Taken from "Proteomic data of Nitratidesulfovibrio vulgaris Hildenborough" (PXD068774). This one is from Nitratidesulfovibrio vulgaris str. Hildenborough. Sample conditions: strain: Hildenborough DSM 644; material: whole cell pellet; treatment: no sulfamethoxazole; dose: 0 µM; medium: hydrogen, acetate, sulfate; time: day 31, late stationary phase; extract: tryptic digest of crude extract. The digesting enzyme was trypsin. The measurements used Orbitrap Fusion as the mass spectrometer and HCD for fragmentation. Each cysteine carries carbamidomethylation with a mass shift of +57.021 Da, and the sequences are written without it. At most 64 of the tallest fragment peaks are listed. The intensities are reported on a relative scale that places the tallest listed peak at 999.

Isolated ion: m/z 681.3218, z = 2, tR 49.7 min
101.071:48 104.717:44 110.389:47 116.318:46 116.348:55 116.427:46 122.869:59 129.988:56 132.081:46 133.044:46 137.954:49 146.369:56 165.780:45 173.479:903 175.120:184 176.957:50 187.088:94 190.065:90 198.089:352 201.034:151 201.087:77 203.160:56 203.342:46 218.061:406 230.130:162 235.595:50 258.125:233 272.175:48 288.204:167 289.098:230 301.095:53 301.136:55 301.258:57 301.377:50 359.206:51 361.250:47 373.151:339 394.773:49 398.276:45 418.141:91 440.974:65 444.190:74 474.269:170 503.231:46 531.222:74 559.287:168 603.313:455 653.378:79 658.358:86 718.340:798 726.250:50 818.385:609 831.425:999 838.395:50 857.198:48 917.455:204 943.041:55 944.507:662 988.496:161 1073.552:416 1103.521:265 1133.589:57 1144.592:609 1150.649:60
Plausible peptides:
* GCAELIDEGELR (99%)
Modified residues: only the fixed ones
Chemical formula: C55H92N16O22S
Calculated mass: 1360.6293 Da
Intensity explained: 50%
Protein match: Tyrosine--tRNA ligase (tyrS, Q72DH6)
Order taken from the database: G1-C2, G9-E10
Assignments: 831.43: y7 | 718.34: y6 | 944.51: y8 | 1144.59: y10 | 603.31: y5 | 1073.55: y9 | 218.06: b2 | 289.10: b3 | 175.12: y1 | 474.27: y4 | 288.20: y2 | 418.14: b4 | 190.07: a2 | 201.09: internal AE | 531.22: b5 | 503.23: a5 | 133.04: immonium C(cam)